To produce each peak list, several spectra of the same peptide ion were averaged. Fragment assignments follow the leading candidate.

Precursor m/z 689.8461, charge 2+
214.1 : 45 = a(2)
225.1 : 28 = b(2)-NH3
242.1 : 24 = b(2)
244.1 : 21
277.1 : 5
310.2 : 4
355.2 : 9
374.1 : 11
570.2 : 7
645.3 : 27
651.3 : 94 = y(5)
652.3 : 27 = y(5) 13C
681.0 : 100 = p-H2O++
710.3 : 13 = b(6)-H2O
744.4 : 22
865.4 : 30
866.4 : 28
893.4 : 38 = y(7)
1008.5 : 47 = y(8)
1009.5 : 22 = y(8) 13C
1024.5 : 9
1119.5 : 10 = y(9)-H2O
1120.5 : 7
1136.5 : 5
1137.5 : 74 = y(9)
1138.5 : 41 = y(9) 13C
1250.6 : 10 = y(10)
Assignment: QLEDEIYAEIR
Estimated confidence: 99%
PTMs: none | Molecular formula: C60H95N15O22 | Monoisotopic mass: 1377.6776 Da | Cleavages seen: 5 of 10 | Order not fixed by the main ion series: E5-I6, Y7-R11

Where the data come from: Source species: Zea mays. Fragmentation technique: HCD. MS2 resolution: low (0.5 m/z tolerance).